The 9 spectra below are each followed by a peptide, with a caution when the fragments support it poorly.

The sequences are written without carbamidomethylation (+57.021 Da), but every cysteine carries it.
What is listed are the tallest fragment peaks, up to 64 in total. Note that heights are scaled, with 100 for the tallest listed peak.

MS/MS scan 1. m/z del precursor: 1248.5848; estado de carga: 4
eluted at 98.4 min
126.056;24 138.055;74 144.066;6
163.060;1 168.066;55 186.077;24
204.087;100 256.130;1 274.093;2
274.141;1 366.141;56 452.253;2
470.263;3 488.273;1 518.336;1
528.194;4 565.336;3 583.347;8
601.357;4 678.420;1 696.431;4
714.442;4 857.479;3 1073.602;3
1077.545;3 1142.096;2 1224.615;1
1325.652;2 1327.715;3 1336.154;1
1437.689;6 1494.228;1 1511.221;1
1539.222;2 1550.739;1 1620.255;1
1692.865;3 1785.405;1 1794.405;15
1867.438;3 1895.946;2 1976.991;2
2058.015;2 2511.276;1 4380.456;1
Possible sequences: unassigned

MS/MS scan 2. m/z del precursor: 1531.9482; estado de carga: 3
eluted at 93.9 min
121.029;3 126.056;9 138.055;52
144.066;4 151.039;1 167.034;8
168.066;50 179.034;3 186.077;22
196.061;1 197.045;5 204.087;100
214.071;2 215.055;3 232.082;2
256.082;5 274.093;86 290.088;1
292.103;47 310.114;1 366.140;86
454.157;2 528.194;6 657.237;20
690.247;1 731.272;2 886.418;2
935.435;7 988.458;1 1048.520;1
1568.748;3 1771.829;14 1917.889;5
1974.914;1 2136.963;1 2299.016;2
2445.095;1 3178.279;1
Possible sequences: unidentified

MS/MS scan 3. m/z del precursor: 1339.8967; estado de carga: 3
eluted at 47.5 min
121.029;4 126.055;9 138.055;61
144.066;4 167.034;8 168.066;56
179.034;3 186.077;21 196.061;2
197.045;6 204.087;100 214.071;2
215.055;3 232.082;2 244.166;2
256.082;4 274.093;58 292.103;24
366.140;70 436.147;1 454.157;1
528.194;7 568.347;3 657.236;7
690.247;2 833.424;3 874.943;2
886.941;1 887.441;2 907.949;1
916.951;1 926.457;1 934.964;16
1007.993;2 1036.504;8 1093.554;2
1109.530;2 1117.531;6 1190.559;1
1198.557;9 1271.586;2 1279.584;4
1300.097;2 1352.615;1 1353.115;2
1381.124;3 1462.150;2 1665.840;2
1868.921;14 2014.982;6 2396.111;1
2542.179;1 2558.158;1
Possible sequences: unassigned

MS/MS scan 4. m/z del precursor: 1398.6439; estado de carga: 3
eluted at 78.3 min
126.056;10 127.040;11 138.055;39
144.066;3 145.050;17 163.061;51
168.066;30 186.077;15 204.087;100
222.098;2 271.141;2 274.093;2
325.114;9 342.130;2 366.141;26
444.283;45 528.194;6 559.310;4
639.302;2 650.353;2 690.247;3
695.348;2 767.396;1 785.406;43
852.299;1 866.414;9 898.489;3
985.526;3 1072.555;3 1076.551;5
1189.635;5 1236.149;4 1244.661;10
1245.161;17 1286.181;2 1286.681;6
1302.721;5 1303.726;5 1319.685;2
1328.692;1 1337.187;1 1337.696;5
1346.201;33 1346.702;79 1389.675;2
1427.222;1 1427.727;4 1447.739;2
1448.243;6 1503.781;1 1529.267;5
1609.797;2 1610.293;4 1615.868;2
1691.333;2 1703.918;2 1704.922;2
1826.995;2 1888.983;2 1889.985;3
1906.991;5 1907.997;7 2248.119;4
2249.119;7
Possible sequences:
- GNVISSHGNPILLNSSIPEDPSIK plus an N-glycan near 1705 Da; its composition is open, taking the precursor as the M+1 isotope peak - 90%
Interpreted peaks:
* 138.055 = HexNAc fragment oxonium
* 144.066 = HexNAc fragment oxonium
* 168.066 = HexNAc-2H2O oxonium
* 186.077 = HexNAc-H2O oxonium
* 204.087 = HexNAc oxonium
* 271.141 = b3
* 342.130 = int(PED)
* 366.141 = HexHexNAc oxonium
* 444.283 = y4
* 528.194 = Hex2HexNAc oxonium
* 559.310 = y5
* 639.302 = int(PEDPSI)
* 695.348 = b7
* 767.396 = y7-H2O
* 785.406 = y7
* 866.414 = b9
* 898.489 = y8
* 985.526 = y9
* 1072.555 = y10
* 1076.551 = b11
* 1189.635 = b12
* 1244.661 = Y0^2
* 1245.161 = Y0^2 isotope
* 1302.721 = b13
* 1303.726 = b13 isotope
* 1346.201 = Y1^2
* 1346.702 = Y1^2 isotope
* 1447.739 = Y2^2
* 1448.243 = Y2^2 isotope
* 1609.797 = Y4^2
* 1610.293 = Y4^2 isotope
* 1703.918 = b17
* 1704.922 = b17 isotope

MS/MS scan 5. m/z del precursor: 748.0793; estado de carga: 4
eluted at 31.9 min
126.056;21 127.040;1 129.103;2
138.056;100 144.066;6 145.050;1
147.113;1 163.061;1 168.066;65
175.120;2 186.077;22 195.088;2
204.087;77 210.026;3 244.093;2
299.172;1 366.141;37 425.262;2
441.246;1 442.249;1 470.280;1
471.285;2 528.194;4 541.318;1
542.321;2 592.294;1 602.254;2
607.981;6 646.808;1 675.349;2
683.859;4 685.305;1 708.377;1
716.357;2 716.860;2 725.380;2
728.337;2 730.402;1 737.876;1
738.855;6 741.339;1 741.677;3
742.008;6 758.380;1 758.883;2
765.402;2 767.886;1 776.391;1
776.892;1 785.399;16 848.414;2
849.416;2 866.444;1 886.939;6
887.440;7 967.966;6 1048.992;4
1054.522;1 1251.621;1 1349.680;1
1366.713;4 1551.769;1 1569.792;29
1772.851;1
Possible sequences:
- VVN[Glycan:HexNAc4Hex5]STTGPGEHLR - 90%
Theoretical neutral mass: 2988.2817 Da
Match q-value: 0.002
Interpreted peaks:
* 138.056 = HexNAc fragment oxonium
* 144.066 = HexNAc fragment oxonium
* 168.066 = HexNAc-2H2O oxonium
* 175.120 = y1
* 186.077 = HexNAc-H2O oxonium
* 204.087 = HexNAc oxonium
* 366.141 = HexHexNAc oxonium
* 425.262 = y3
* 528.194 = Hex2HexNAc oxonium
* 683.859 = Y0^2
* 708.377 = y6
* 765.402 = y7
* 785.399 = Y1^2
* 849.416 = y8-NH3
* 866.444 = y8
* 886.939 = Y2^2
* 887.440 = Y2^2 isotope
* 967.966 = Y3^2
* 1048.992 = Y4^2
* 1054.522 = y10
* 1366.713 = Y0
* 1569.792 = Y1
* 1772.851 = Y2

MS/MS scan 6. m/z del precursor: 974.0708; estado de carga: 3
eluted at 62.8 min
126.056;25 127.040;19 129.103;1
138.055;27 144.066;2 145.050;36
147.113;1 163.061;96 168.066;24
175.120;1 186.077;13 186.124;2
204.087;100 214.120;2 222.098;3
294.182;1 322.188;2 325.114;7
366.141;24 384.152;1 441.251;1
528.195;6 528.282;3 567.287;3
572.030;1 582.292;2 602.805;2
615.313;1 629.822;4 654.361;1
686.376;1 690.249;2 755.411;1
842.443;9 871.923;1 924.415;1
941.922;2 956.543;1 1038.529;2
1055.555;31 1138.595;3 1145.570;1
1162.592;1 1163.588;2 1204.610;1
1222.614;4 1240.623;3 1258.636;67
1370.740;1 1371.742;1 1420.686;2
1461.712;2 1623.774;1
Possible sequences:
- N[Glycan:HexNAc2Hex9]VSTNVFFK - 90%
Theoretical neutral mass: 2919.1789 Da
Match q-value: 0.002
Interpreted peaks:
* 129.103 = y1-H2O
* 138.055 = HexNAc fragment oxonium
* 144.066 = HexNAc fragment oxonium
* 147.113 = y1
* 168.066 = HexNAc-2H2O oxonium
* 186.077 = HexNAc-H2O oxonium
* 186.124 = a2
* 204.087 = HexNAc oxonium
* 214.120 = b2
* 294.182 = y2
* 366.141 = HexHexNAc oxonium
* 441.251 = y3
* 528.195 = Hex2HexNAc oxonium
* 528.282 = Y0^2
* 615.313 = b6
* 629.822 = Y1^2
* 654.361 = y5
* 755.411 = y6
* 842.443 = y7
* 1055.555 = Y0
* 1258.636 = Y1
* 1461.712 = Y2
* 1623.774 = Y3

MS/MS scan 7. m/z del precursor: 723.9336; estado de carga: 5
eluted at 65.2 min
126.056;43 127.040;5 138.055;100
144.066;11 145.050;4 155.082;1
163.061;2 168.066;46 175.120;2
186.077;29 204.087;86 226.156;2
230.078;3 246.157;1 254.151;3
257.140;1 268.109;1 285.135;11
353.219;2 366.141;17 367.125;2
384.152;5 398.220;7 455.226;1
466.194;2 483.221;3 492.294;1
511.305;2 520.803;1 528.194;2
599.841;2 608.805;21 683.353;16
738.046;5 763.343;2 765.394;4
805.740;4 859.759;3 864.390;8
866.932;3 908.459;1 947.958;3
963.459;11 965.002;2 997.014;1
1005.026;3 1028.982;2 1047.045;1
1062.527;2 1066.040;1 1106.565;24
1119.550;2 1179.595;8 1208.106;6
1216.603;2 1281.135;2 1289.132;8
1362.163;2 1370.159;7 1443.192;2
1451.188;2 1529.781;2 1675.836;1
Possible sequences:
- FHLLGDPHTKN[Glycan:HexNAc4Hex4Fuc1]CTLSIR - 90%
Theoretical neutral mass: 3614.6180 Da
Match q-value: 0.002
Interpreted peaks:
* 138.055 = HexNAc fragment oxonium
* 144.066 = HexNAc fragment oxonium
* 168.066 = HexNAc-2H2O oxonium
* 175.120 = y1
* 186.077 = HexNAc-H2O oxonium
* 204.087 = HexNAc oxonium
* 257.140 = a2
* 285.135 = b2
* 366.141 = HexHexNAc oxonium
* 398.220 = b3
* 511.305 = b4
* 528.194 = Hex2HexNAc oxonium
* 683.353 = b6
* 738.046 = Y1^3
* 805.740 = Y2^3
* 859.759 = Y3^3
* 1005.026 = Y0^2
* 1106.565 = Y1^2
* 1179.595 = Y1+Fuc^2
* 1208.106 = Y2^2
* 1281.135 = Y2+Fuc^2
* 1289.132 = Y3^2
* 1370.159 = Y4^2
* 1451.188 = Y5^2

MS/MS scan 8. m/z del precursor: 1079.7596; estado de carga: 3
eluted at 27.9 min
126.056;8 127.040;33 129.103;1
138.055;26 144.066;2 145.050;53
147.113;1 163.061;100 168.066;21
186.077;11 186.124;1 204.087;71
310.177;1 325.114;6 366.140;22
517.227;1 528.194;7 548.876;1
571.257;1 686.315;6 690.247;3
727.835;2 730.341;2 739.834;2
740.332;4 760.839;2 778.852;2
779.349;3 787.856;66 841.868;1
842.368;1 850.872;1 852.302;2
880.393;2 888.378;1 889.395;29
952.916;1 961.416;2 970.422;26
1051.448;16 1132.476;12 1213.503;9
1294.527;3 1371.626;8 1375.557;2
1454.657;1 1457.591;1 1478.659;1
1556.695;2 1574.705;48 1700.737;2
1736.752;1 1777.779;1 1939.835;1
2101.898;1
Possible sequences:
- DTGKDAVN[Glycan:HexNAc2Hex9]CTYK as its M+1 isotope - 90%
Theoretical neutral mass: 3235.2478 Da
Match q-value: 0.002
Interpreted peaks:
* 129.103 = y1-H2O
* 138.055 = HexNAc fragment oxonium
* 144.066 = HexNAc fragment oxonium
* 147.113 = y1
* 168.066 = HexNAc-2H2O oxonium
* 186.077 = HexNAc-H2O oxonium
* 186.124 = int(GK)
* 204.087 = HexNAc oxonium
* 310.177 = y2
* 366.140 = HexHexNAc oxonium
* 517.227 = b5
* 528.194 = Hex2HexNAc oxonium
* 571.257 = y4
* 686.315 = Y0^2
* 787.856 = Y1^2
* 889.395 = Y2^2
* 961.416 = b9
* 1051.448 = Y4^2
* 1132.476 = Y5^2
* 1371.626 = Y0
* 1574.705 = Y1
* 1777.779 = Y2
* 1939.835 = Y3
* 2101.898 = Y4

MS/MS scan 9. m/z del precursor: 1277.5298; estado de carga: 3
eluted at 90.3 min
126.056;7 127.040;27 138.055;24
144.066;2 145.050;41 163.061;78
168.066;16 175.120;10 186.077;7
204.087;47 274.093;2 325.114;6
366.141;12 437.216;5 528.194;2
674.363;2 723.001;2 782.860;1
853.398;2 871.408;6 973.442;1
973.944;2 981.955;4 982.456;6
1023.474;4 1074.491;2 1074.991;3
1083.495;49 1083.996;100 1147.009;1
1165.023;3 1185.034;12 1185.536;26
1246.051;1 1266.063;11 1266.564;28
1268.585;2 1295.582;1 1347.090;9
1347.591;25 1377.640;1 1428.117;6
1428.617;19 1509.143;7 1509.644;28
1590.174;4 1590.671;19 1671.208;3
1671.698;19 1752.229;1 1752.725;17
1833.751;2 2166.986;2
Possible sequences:
- VWN[Glycan:HexNAc6Hex4]STFIEDYRDFDR as its M+1 isotope - 90%
Theoretical neutral mass: 3828.5783 Da
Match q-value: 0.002
Interpreted peaks:
* 138.055 = HexNAc fragment oxonium
* 144.066 = HexNAc fragment oxonium
* 168.066 = HexNAc-2H2O oxonium
* 175.120 = y1
* 186.077 = HexNAc-H2O oxonium
* 204.087 = HexNAc oxonium
* 366.141 = HexHexNAc oxonium
* 437.216 = y3
* 528.194 = Hex2HexNAc oxonium
* 853.398 = y6-H2O
* 871.408 = y6
* 981.955 = Y0^2
* 982.456 = Y0^2 isotope
* 1074.491 = b9-H2O
* 1083.495 = Y1^2
* 1083.996 = Y1^2 isotope
* 1185.034 = Y2^2
* 1185.536 = Y2^2 isotope
* 1266.063 = Y3^2
* 1266.564 = Y3^2 isotope
* 1347.090 = Y4^2
* 1347.591 = Y4^2 isotope
* 1428.117 = Y5^2
* 1428.617 = Y5^2 isotope
* 1509.644 = b12-NH3

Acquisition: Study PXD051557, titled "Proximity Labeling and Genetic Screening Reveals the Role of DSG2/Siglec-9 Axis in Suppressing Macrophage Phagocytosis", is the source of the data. Biological source: Homo sapiens. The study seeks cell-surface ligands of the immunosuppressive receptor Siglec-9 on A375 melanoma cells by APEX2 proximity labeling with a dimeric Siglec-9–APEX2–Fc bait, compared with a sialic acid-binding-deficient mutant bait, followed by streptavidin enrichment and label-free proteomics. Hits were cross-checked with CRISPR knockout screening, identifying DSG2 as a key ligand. The peptides come from proteins digested with trypsin. Run on Q Exactive, fragmented with HCD.